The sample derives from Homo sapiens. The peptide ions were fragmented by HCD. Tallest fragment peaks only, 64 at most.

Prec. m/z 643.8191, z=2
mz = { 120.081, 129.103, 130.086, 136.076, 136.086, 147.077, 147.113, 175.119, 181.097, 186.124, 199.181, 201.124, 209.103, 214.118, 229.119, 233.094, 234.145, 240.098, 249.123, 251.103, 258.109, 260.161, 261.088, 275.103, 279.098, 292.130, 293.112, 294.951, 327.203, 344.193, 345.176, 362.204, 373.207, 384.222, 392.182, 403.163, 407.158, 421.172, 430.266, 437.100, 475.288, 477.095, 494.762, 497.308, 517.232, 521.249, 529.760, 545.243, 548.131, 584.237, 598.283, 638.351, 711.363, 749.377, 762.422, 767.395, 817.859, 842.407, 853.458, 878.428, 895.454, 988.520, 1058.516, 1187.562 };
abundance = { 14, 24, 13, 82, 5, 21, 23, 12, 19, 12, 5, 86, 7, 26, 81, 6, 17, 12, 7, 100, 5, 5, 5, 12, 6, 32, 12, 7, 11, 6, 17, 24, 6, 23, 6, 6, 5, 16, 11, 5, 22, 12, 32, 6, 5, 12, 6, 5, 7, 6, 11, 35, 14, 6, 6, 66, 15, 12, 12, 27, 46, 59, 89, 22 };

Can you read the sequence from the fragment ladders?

Precursor: m/z 643.8191; charge: 2+; neutral mass: 1285.624 Da.

Starting from water plus a proton (19.018), the y series reads from the C-terminus:
y1 147.113: +128.095 = K
y2 234.145: +87.032 = S
y3 362.204: +128.059 = Q
y4 475.288: +113.084 = L/I
y5 638.351: +163.063 = Y
y6 767.395: +129.044 = E
y7 895.454: +128.059 = Q
y8 1058.516: +163.062 = Y
y9 1187.562: +129.046 = E
The gap from the last y ion to the whole peptide (MH+) is 99.07, which corresponds to V

b-ion series, N-terminus onward, starting at 1.007 (a proton):
b2 229.119: +228.112 = a gap, perhaps D + L/I, or E + V, or M + P
b3 392.182: +163.063 = Y

Matched to VEYQEYLQSK, 1285.619 Da calc. The steps do not tell L from I, so the letters chosen there are not shown by the ladders.

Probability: 0.99
Fragment annotation:
y1-H2O+ 129.103
y1-NH3+ 130.086
imm. Y 136.076
y1+ 147.113
a2+ 201.124
b2+ 229.119
y2+ 234.145
int(QE-H2O) 240.098
int(QE) 258.109
int(EY-H2O) 275.103
int(YQ) 292.130
int(EY) 293.112
y3-H2O+ 344.193
y3-NH3+ 345.176
y3+ 362.204
b3+ 392.182
int(EYQ-H2O) 403.163
int(EYQ) 421.172
y4+ 475.288
y8-NH3++ 521.249
y8++ 529.760
int(YQEY) 584.237
y5+ 638.351
y6-H2O+ 749.377
y6+ 767.395
y7-NH3+ 878.428
y7+ 895.454
y8+ 1058.516
y9+ 1187.562